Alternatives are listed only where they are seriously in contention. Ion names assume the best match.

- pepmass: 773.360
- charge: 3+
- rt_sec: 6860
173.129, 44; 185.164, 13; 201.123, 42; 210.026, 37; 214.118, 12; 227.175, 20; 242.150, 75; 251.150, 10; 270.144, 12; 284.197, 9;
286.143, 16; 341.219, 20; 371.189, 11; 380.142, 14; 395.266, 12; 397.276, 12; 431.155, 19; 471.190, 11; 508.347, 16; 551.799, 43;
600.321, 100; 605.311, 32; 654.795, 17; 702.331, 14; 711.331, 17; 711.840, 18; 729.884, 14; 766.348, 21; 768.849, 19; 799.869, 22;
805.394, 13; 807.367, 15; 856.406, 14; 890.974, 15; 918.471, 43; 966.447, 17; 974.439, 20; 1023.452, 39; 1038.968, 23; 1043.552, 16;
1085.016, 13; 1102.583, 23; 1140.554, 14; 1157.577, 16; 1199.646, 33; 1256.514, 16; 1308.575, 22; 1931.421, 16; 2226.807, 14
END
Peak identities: 605.311 y5, 807.367 y7 +SD, 1023.452 y9 +TD, 1308.575 y12 +GDL, 654.795 y12^2+, 711.331 y13^2+ +L, 768.849 y14^2+ +D, 974.439 y17^2+ +FTY, 1038.968 y18^2+ +E, 242.150 b2 +LQ, 371.189 b3 +E, 702.331 y6-H2O, 380.142 TYD internal
Likeliest peptide: LQEFTYDLGDLTDSDGKNMR
Conf.: good
Modifications: none; Molecular formula: C98H152N26O37S; Bond coverage: 8 of 19; Protein match: Elongation factor Ts, mitochondrial (tsfm-1, Q20819); Species: Caenorhabditis elegans; Precursor neutral mass: 2317.058 Da; Order taken from the database: L1-Q2, F4-Y6, G9-L11, T12-D13, S14-D15, G16-R20

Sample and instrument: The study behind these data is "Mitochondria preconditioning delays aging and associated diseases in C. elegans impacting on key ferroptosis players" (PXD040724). Sample origin: Caenorhabditis elegans. Sample details: material: whole worms; extract: tryptic digest of worm lysate. The digest was prepared with trypsin. MS used: Q Exactive.